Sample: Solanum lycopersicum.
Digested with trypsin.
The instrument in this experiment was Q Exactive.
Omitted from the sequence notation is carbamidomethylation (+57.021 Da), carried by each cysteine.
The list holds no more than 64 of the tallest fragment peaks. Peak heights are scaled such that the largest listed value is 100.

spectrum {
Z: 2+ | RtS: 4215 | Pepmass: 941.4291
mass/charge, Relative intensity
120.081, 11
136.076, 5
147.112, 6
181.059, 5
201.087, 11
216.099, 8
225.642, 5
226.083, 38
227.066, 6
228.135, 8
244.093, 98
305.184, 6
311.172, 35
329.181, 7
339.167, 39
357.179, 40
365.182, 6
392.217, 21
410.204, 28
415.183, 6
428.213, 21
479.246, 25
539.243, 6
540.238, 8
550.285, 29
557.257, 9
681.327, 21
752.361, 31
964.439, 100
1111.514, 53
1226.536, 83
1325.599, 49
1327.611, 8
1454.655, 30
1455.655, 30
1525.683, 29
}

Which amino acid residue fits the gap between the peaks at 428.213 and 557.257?
The two peaks differ by 129.044; this matches glutamate (E), residue mass 129.043.

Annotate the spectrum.
y1 +K (147.112) | y3 +GT (305.184) | y4 +S (392.217) | y5 +S (479.246) | y6 +A (550.285) | y7 +M (681.327) | y8 +A (752.361) | y10 +PD (964.439) | y11 +F (1111.514) | y12 +D (1226.536) | y13 +V (1325.599) | y14 +E (1454.655) | y15 +A (1525.683) | b2 +EN (244.093) | b3 +I (357.179) | b4 +A (428.213) | b5 +E (557.257) | b2-H2O (226.083) | b2-NH3 (227.066) | b3-H2O (339.167) | b4-H2O (410.204) | b5-H2O (539.243) | b5-NH3 (540.238) | a2 (216.099) | a3 (329.181) | AE internal (201.087) | NI internal (228.135) | AEVD internal (415.183) | Imm-F (120.081) | y14 isotope (1455.655)

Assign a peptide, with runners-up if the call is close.
ENIAEVDFPDAMASSGTK
Confidence in the match: near certain
Close rivals: -